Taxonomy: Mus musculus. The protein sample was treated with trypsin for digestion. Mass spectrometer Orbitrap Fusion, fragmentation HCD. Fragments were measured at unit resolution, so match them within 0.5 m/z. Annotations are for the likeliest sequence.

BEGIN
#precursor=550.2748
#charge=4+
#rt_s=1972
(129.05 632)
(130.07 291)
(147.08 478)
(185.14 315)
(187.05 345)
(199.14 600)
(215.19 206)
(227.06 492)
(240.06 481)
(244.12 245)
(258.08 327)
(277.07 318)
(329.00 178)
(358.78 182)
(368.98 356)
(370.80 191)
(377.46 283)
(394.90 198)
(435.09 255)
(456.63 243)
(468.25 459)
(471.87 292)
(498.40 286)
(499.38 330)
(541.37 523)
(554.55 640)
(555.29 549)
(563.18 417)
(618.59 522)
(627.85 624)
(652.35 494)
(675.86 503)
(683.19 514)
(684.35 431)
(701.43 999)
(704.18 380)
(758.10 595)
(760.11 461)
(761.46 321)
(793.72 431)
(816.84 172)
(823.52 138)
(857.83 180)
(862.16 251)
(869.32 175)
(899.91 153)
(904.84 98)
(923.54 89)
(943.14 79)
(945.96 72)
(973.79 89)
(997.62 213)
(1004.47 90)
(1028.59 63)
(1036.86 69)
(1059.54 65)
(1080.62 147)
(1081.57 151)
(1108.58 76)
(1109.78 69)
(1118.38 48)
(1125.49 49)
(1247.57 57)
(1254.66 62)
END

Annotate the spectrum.
y1 at 147.08, y4 at 468.25, y5 at 555.29, y6 at 683.19, y8 at 869.32, y9 at 997.62, y9^2+ at 499.38, y10 at 1125.49, y10^2+ at 563.18, y11 at 1254.66, y11^2+ at 627.85, y12^2+ at 701.43, y13^2+ at 758.10, y14^2+ at 793.72, y15^2+ at 857.83, b2 at 227.06, y1-H2O at 129.05, y10-NH3 at 1108.58, a2 at 199.14

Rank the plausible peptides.
LLEQEALM(+15.99)EQQDAKSPSHK (99%)

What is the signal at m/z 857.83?
m/z 857.83 corresponds to y15^2+, i.e. the last 15 residues (EALMEQQDAKSPSHK), charge 2+.

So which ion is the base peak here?
For m/z 701.43, the assignment is y12^2+: the last 12 residues (MEQQDAKSPSHK), charge 2+.